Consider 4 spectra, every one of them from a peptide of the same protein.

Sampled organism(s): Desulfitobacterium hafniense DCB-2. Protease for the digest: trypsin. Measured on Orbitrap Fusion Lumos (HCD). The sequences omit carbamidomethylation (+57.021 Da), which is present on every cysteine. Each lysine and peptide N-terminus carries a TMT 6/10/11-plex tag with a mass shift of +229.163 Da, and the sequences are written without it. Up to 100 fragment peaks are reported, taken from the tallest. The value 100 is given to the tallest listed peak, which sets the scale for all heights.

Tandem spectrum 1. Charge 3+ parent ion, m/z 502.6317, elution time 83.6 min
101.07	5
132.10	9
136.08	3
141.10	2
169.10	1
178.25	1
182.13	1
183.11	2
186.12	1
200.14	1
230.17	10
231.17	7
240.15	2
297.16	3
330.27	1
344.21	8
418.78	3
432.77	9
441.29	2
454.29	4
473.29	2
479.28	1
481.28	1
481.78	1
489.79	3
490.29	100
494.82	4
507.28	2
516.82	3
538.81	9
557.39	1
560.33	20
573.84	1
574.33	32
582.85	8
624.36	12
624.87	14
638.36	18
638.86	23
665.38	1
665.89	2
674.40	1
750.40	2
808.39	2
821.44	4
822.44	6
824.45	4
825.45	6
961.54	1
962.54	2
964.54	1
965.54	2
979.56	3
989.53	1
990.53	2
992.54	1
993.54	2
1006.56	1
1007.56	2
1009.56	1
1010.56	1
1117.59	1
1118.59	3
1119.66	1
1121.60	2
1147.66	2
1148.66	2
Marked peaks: y1 132.10 | y2 231.17 | b1 344.21 | b2 507.28 | b3++ 432.77 | b4 979.56 | b4++ 490.29 | b5++ 538.81 | b6 1147.66 | b6++ 574.33 | b7++ 638.36 | b4-NH3 962.54 | b4-H2O++ 481.28 | b4-NH3++ 481.78 | a2 479.28 | a6 1119.66 | internal PA-CO 141.10 | internal PA 169.10 | internal PAQ 297.16 | internal KD 473.29 | Imm-Q 101.07 | Imm-Y 136.08 | cleaved tag 230.17 | b7++ isotope 638.86 | b6 isotope 1148.66
Top candidate: NYKDPAQVL (prob. 99%)

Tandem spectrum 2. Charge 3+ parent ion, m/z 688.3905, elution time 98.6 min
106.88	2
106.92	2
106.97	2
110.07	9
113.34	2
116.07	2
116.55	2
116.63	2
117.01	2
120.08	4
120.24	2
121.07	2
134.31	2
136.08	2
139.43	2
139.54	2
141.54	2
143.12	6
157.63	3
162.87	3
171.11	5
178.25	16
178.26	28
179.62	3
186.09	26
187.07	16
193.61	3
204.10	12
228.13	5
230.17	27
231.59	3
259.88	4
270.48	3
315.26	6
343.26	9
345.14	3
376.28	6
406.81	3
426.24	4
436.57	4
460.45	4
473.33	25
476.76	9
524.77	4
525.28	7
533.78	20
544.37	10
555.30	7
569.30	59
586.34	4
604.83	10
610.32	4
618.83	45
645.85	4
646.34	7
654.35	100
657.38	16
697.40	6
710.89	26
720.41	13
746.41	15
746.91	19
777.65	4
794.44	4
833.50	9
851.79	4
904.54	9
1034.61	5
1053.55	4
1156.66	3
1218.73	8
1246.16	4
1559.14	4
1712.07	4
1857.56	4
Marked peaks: y2 204.10 | b4 586.34 | b5 657.38 | b6 794.44 | b7++ 426.24 | b8++ 476.76 | b9++ 533.78 | b10++ 569.30 | b11++ 618.83 | b12++ 654.35 | b13++ 710.89 | b14++ 746.41 | y2-H2O 186.09 | y2-NH3 187.07 | b9-H2O++ 524.77 | b11-NH3++ 610.32 | internal AV-CO 143.12 | internal AV 171.11 | internal VQ 228.13 | Imm-H 110.07 | cleaved tag 230.17 | b14++ isotope 746.91
Top candidate: VDAAAHGTNAVAIAVVAVQG (prob. 99%)

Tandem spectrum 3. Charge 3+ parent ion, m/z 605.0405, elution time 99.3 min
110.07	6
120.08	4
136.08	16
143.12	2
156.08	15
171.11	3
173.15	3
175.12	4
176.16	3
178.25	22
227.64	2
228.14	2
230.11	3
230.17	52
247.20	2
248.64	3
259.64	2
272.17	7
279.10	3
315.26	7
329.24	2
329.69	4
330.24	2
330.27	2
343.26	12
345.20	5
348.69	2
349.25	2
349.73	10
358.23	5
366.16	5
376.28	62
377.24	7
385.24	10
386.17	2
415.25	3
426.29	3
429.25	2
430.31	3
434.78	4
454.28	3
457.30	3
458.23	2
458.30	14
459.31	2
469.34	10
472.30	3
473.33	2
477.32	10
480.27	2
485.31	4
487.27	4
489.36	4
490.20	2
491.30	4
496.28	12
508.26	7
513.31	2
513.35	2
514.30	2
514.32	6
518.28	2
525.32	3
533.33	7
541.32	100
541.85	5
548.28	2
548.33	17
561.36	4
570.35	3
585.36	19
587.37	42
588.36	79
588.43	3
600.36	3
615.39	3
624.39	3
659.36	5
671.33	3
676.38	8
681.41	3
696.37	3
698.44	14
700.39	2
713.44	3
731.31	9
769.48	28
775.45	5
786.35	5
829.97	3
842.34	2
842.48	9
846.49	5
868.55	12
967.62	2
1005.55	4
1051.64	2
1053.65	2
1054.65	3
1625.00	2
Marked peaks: y1 376.28 | y2 491.30 | y3 548.33 | y4 676.38 | y5 775.45 | y6 846.49 | b2 415.25 | b3 514.32 | b4 585.36 | b5 698.44 | b6 769.48 | b7 868.55 | b8 967.62 | y4-NH3 659.36 | y4-H2O++ 329.69 | b5-NH3 681.41 | cleaved tag 230.17
Top candidate: NAVAIAVVAVQGDK (prob. 99%)

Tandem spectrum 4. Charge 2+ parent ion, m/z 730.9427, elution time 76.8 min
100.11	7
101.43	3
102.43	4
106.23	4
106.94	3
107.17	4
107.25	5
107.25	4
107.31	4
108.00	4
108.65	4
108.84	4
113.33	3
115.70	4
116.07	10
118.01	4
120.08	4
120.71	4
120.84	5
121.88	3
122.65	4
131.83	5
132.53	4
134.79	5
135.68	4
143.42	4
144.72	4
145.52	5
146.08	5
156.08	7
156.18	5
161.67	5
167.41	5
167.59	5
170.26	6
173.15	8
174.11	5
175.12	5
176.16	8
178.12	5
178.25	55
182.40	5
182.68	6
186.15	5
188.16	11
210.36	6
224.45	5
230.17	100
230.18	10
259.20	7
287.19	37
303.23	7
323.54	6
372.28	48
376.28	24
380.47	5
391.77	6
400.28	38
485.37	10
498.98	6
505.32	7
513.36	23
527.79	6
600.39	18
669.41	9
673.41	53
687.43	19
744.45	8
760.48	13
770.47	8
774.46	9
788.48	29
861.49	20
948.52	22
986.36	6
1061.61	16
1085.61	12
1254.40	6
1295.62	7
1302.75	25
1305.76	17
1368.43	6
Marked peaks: y1 376.28 | y2 505.32 | y4 673.41 | y5 774.46 | y6 861.49 | y7 948.52 | y8 1061.61 | b1 287.19 | b2 400.28 | b3 513.36 | b4 600.39 | b5 687.43 | b6 788.48 | b9 1085.61 | b5-H2O 669.41 | b6-H2O 770.47 | a1 259.20 | a2 372.28 | a3 485.37 | a6 760.48 | cleaved tag 230.17
Top candidate: GILSSTPAEK (prob. 99%)

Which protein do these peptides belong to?
Uncharacterized protein (Dhaf_3720, B8FRH6).

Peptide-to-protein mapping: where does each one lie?
VDAAAHGTNAVAIAVVAVQG (41-60), NAVAIAVVAVQGDK (49-62), NYKDPAQVL (92-100), GILSSTPAEK (145-154).

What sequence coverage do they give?
41 of 183 residues covered (22%).